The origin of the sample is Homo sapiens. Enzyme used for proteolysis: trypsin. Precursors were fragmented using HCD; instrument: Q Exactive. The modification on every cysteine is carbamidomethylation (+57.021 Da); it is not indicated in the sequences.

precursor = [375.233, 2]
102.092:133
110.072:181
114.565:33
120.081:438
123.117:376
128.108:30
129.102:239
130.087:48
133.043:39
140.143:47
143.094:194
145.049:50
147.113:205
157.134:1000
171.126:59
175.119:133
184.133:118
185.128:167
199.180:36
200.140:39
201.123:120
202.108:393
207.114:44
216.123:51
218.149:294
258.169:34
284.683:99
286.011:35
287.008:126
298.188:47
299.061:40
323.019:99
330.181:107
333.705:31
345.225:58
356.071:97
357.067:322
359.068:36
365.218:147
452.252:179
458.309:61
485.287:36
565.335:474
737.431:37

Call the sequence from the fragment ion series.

For the precursor at m/z 375.233 in charge state 2+, the neutral mass is 748.451 Da.

y ions, from the C-terminus, starting at water plus a proton (19.018):
y1 147.113: +128.095 = K
y2 218.149: +71.036 = A
y3 365.218: +147.069 = F
y4 452.252: +87.034 = S
y5 565.335: +113.083 = L/I
Remaining mass between the last y ion and MH+: 184.12 = possibly A + L/I (order not shown)

Together the steps give {184.12}LSFAK, with each open stretch written as its mass. Any L could be I.

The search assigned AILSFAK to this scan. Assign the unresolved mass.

184.12 Da is AI, whose residues add up to 184.121.
Peptide mass: 748.448 Da (calculated).

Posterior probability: 98%
Fragment assignments: 147.113 y1; 218.149 y2; 365.218 y3; 452.252 y4; 565.335 y5; 185.128 b2; 129.102 y1-H2O; 130.087 y1-NH3; 200.140 y2-H2O; 201.123 y2-NH3; 157.134 a2; 120.081 F immonium